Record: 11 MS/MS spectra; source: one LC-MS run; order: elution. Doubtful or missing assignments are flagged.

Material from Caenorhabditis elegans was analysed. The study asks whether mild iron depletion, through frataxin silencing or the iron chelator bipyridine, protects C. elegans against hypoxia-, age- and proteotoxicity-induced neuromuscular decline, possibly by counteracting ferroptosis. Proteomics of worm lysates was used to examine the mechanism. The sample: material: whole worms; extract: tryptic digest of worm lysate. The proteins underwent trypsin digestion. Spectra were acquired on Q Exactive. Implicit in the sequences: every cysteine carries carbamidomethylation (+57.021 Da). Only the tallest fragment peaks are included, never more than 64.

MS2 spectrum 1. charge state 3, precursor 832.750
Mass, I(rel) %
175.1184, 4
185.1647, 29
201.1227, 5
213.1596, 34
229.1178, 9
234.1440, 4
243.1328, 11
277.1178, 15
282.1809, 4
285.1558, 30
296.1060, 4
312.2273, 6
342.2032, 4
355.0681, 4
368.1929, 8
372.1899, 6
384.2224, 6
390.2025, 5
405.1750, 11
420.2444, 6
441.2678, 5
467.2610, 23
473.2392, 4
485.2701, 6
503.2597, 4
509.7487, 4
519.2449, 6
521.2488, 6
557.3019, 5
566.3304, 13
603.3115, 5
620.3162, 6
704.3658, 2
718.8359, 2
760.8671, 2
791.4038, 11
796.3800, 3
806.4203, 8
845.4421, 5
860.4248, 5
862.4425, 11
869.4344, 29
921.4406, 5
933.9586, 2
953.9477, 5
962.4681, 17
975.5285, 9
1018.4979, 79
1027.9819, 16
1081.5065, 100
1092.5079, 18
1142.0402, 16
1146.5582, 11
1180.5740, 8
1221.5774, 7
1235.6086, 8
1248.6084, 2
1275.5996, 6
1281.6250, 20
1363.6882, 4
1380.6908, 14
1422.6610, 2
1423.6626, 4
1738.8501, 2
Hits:
#1 VLVEMGEPYNKMELASFHSVSK selected as M+1	99%
Modified residues: none
Calculated mass: 2494.2236 Da
Observed mass: 2495.228 Da (M+1 peak)
Matched peaks:
  185.1647 a(2)+
  201.1227 internal VE-CO
  213.1596 b(2)+
  229.1178 internal VE
  234.1440 y(2)+
  243.1328 internal EL
  312.2273 b(3)+
  342.2032 internal LVE
  420.2444 y(4)+
  441.2678 b(4)+
  473.2392 internal LVEM
  503.2597 internal PYNK
  557.3019 y(5)+
  704.3658 y(6)+
  760.8671 b(13)++
  791.4038 y(7)+
  860.4248 y(15)-H2O++
  862.4425 y(8)+
  869.4344 y(15)++
  933.9586 y(16)++
  953.9477 y(17)-NH3++
  962.4681 y(17)++
  975.5285 y(9)+
  1018.4979 b(9)+
  1027.9819 y(18)++
  1092.5079 y(19)++
  1142.0402 y(20)++
  1235.6086 y(11)+
  1363.6882 y(12)+

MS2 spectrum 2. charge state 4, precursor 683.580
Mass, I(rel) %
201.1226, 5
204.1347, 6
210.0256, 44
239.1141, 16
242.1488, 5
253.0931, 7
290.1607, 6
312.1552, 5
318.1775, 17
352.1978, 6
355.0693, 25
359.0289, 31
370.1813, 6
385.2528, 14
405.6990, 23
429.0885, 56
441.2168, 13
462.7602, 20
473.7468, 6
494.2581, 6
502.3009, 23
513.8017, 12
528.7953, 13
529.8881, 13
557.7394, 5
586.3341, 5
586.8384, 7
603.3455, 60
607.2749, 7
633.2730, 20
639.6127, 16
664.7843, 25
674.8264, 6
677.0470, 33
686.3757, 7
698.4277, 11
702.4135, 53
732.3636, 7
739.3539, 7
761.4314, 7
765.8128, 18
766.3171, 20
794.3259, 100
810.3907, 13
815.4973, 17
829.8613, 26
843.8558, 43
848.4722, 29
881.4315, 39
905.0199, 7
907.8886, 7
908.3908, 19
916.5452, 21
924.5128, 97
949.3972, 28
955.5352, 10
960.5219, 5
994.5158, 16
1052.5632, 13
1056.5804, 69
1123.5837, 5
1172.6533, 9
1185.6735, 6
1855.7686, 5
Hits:
#1 HDEYRHEFVDSDGVQTLVTALNGK selected as M+1	90%
#2 HDEYRHEFVDSDGVQ[+0.9840]TLVTALNGK	10%
Modified residues: none
Calculated mass: 2729.3045 Da
Observed mass: 2730.291 Da (M+1 peak)
Matched peaks, assuming the first:
  204.1347 y(2)+
  253.0931 b(2)+
  318.1775 y(3)+
  502.3009 y(5)+
  513.8017 y(10)-H2O++
  529.8881 b(13)+++
  557.7394 b(8)++
  603.3455 y(6)+
  607.2749 b(9)++
  664.7843 b(10)++
  702.4135 y(7)+
  765.8128 b(12)++
  766.3171 b(12)++ M+1
  794.3259 b(13)++
  815.4973 y(8)+
  843.8558 b(14)++
  907.8886 b(15)++
  908.3908 b(15)++ M+1
  916.5452 y(9)+
  949.3972 b(7)-H2O+

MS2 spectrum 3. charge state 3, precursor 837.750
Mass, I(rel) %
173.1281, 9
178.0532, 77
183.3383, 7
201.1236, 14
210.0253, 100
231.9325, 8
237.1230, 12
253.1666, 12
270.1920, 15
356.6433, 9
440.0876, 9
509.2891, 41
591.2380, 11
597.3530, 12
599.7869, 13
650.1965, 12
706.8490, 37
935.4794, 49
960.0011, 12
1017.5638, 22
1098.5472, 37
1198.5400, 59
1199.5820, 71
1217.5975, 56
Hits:
#1 IRPMVQEDGGDITYVGFDDGVVK selected as M+1	90%
Modified residues: none
Calculated mass: 2509.2159 Da
Observed mass: 2510.228 Da (M+1 peak)
Matched peaks:
  173.1281 y(3)++
  253.1666 b(2)-NH3+
  270.1920 b(2)+
  597.3530 b(5)+
  599.7869 b(11)++
  706.8490 b(13)++
  935.4794 y(9)+
  1098.5472 y(10)+
  1198.5400 b(11)+
  1199.5820 y(11)+

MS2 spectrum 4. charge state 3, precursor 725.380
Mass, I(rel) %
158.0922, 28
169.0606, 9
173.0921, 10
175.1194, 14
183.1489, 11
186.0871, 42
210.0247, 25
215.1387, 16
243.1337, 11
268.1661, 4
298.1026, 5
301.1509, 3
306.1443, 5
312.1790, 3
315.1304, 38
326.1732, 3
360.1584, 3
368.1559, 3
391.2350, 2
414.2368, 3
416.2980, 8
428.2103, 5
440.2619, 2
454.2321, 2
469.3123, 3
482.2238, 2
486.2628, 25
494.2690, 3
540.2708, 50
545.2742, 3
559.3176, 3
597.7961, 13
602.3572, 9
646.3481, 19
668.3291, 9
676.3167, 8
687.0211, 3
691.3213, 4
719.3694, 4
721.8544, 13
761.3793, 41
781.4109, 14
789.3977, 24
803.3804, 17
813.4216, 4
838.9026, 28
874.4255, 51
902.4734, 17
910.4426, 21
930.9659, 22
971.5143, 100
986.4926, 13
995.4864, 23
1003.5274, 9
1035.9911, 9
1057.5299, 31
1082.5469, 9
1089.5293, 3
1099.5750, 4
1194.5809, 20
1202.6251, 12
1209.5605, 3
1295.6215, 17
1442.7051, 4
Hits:
#1 KVAMDMLLTAQPIDSEAALR selected as M+1	99%
Modified residues: none
Calculated mass: 2172.1283 Da
Observed mass: 2173.118 Da (M+1 peak)
Matched peaks:
  158.0922 y(1)-NH3+
  175.1194 y(1)+
  301.1509 internal TAQ
  326.1732 internal PID
  360.1584 internal DML
  414.2368 internal LTAQ
  454.2321 internal QPID
  486.2628 y(9)++
  545.2742 b(5)+
  559.3176 y(5)+
  646.3481 y(6)+
  676.3167 b(6)+
  719.3694 parent-NH3+++
  761.3793 y(7)+
  789.3977 b(7)+
  902.4734 b(8)+
  971.5143 y(9)+
  986.4926 b(9)-NH3+
  1003.5274 b(9)+
  1057.5299 b(10)-NH3+
  1082.5469 y(10)-NH3+
  1099.5750 y(10)+
  1202.6251 b(11)+

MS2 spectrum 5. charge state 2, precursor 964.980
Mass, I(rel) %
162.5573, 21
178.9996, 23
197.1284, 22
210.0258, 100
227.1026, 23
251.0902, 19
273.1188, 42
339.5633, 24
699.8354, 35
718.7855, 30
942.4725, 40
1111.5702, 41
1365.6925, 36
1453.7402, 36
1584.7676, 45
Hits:
#1 FPVMNLDSQASISIYSR selected as M+1	60%
Observed mass: 1927.945 Da (M+1 peak)
Matched peaks:
  1111.5702 y(10)+
  1453.7402 y(13)+
  1584.7676 y(14)+

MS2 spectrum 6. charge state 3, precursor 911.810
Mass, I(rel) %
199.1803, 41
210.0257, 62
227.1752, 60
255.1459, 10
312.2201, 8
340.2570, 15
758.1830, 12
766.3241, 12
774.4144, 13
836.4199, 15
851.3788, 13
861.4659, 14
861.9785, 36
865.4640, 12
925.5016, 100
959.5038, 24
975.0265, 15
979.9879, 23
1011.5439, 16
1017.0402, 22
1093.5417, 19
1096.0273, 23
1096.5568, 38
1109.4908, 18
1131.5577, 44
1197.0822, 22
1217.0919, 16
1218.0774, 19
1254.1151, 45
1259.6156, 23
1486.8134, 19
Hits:
#1 ILLMDDYFHVLIYHGQTIAQWR selected as M+1	90%
Modified residues: none
Calculated mass: 2731.3945 Da
Observed mass: 2732.408 Da (M+1 peak)
Matched peaks:
  199.1803 a(2)+
  227.1752 b(2)+
  340.2570 b(3)+
  774.4144 y(6)+
  861.4659 y(14)++
  959.5038 y(8)+
  979.9879 b(16)++
  1096.5568 y(9)+
  1131.5577 y(18)++
  1197.0822 y(19)++
  1259.6156 y(10)+

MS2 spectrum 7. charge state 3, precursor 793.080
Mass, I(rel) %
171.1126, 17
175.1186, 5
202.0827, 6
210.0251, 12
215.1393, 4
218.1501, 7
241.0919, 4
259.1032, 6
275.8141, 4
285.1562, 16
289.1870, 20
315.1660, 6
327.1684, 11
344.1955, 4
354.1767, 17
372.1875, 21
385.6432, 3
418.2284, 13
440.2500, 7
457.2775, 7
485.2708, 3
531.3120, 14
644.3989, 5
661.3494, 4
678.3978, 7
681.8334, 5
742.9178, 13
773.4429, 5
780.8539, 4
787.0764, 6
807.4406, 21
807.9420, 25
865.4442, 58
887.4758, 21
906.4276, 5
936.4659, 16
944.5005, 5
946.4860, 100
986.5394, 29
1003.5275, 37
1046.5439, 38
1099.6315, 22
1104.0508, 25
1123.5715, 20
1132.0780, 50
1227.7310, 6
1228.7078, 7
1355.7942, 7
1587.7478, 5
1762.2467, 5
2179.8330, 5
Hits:
#1 IGNSLYDEEGAKIVNELLEAAK selected as M+1	99%
Modified residues: none
Calculated mass: 2375.2220 Da
Observed mass: 2376.218 Da (M+1 peak)
Matched peaks:
  171.1126 b(2)+
  202.0827 internal NS
  218.1501 y(2)+
  241.0919 internal GNS-H2O
  259.1032 internal GNS
  285.1562 b(3)+
  289.1870 y(3)+
  315.1660 internal NSL
  344.1955 a(4)+
  354.1767 b(4)-H2O+
  372.1875 b(4)+
  418.2284 y(4)+
  457.2775 a(5)+
  485.2708 b(5)+
  531.3120 y(5)+
  644.3989 y(6)+
  678.3978 y(13)++
  742.9178 y(14)++
  773.4429 y(7)+
  787.0764 parent-NH3+++
  807.4406 y(15)++
  807.9420 y(15)++ M+1
  887.4758 y(8)+
  946.4860 y(17)++
  986.5394 y(9)+
  1046.5439 y(19)++
  1099.6315 y(10)+
  1123.5715 y(21)-NH3++
  1132.0780 y(21)++
  1227.7310 y(11)+
  1355.7942 y(13)+

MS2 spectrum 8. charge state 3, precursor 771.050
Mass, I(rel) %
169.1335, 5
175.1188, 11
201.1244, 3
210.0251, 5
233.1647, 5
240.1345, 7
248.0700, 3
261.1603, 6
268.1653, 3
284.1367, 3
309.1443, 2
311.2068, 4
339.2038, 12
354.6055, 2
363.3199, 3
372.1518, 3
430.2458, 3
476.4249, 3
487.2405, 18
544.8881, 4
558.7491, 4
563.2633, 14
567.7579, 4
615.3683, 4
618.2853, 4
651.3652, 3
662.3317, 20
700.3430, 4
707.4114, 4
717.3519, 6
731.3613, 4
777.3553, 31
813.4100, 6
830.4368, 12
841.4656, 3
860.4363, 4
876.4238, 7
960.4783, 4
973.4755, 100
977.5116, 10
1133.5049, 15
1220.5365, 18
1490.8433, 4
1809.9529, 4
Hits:
#1 VNEQFVLFLSCPVDVCIDR selected as M+1	99%
Modified residues: only the fixed ones
Calculated mass: 2309.1184 Da
Observed mass: 2310.128 Da (M+1 peak)
Matched peaks:
  175.1188 y(1)+
  201.1244 internal LS
  233.1647 internal LF-CO
  248.0700 internal SC
  261.1603 internal LF
  372.1518 internal NEQ
  487.2405 y(8)++
  558.7491 y(9)-NH3++
  563.2633 y(4)+
  618.2853 b(5)+
  662.3317 y(5)+
  717.3519 b(6)+
  777.3553 y(6)+
  813.4100 b(7)-NH3+
  830.4368 b(7)+
  876.4238 y(7)+
  960.4783 b(8)-NH3+
  973.4755 y(8)+
  977.5116 b(8)+
  1133.5049 y(9)+
  1220.5365 y(10)+

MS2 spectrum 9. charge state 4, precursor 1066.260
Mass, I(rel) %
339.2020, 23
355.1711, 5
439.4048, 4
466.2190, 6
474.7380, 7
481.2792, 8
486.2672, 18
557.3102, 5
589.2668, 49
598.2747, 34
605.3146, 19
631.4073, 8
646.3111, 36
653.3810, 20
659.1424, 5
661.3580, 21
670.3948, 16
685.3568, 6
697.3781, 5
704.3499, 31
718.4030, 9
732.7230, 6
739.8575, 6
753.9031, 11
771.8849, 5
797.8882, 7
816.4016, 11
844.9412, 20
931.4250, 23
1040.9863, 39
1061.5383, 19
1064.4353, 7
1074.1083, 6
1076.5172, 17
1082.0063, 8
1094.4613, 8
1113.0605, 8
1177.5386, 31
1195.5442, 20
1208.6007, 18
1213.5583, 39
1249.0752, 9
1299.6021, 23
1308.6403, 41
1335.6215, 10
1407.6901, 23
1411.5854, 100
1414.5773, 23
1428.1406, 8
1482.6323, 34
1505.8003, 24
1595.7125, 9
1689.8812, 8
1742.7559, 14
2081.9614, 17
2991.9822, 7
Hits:
#1 RLTDAGAMDYTIVVSATASDAAPLQFLAPYSGCAMGEHFR selected as M+1	70%
#2 RLTDAGAMDYTIVVSATASDAAPLQ[+0.9840]FLAPYSGCAMGEHFR	5%
Observed mass: 4261.011 Da (M+1 peak)
Matched peaks, assuming the first:
  339.2020 internal PLQ
  466.2190 b(9)++
  486.2672 b(4)+
  557.3102 b(5)+
  589.2668 b(11)-H2O++
  598.2747 b(11)++
  646.3111 b(12)-NH3++
  670.3948 internal PLQFLA
  685.3568 b(7)+
  704.3499 b(13)++
  816.4016 b(8)+
  931.4250 b(9)+
  1040.9863 y(18)++
  1064.4353 y(9)+
  1076.5172 y(19)++
  1082.0063 b(22)-H2O++
  1177.5386 b(11)-H2O+
  1195.5442 b(11)+
  1308.6403 b(12)+
  1407.6901 b(13)+
  1411.5854 y(12)+
  1482.6323 y(13)+
  1595.7125 y(14)+
  1742.7559 y(15)+

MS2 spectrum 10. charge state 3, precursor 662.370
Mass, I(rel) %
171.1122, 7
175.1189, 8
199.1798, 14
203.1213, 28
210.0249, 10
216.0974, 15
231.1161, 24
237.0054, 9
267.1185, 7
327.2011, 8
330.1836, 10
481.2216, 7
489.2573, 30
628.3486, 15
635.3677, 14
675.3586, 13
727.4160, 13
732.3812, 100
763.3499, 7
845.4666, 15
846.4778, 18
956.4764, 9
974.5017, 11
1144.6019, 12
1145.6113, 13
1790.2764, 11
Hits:
#1 MVVIGAGVIGLELGSVWQR selected as M+1	99%
Modified residues: none
Calculated mass: 1983.0976 Da
Observed mass: 1984.088 Da (M+1 peak)
Matched peaks:
  171.1122 internal IG
  175.1189 y(1)+
  203.1213 a(2)+
  231.1161 b(2)+
  327.2011 internal GVIG
  330.1836 b(3)+
  489.2573 y(3)+
  628.3486 b(7)+
  675.3586 y(5)+
  727.4160 b(8)+
  732.3812 y(6)+
  845.4666 y(7)+
  974.5017 y(8)+
  1144.6019 y(10)+
  1145.6113 y(10)+ M+1

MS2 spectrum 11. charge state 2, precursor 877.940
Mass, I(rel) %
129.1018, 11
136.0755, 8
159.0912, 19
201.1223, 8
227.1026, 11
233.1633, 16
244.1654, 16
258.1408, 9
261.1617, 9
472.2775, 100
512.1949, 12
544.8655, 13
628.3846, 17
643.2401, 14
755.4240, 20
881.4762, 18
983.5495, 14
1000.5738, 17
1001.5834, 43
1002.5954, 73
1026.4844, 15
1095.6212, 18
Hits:
#1 N[+0.9840]GIENMLTFYVPEVK	55%
Observed mass: 1753.865 Da
Matched peaks:
  129.1018 y(1)-H2O+
  136.0755 immonium Y
  258.1408 a(3)+
  472.2775 y(4)+
  512.1949 b(5)-NH3+
  643.2401 b(6)-NH3+
  881.4762 y(7)+
  1095.6212 y(9)+